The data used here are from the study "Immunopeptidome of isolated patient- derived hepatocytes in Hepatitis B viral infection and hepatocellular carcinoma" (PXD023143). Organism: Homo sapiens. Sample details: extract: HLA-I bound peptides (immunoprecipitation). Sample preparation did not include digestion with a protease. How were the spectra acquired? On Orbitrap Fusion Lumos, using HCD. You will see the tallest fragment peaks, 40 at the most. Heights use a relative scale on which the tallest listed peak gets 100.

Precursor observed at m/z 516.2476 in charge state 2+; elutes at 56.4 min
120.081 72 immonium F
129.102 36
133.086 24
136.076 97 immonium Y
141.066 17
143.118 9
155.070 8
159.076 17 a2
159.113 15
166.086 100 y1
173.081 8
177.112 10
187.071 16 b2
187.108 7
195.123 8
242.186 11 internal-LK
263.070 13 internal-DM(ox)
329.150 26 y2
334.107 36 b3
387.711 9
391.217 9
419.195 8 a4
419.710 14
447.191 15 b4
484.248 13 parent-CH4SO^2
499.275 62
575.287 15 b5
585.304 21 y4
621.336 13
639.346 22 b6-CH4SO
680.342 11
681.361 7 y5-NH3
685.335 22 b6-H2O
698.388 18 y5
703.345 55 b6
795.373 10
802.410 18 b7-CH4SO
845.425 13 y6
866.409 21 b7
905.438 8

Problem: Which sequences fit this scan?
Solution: ADM(ox)LKQYF 99%

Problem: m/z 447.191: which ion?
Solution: m/z 447.191 is identified as b4, representing the first 4 residues (ADML), charge 1+.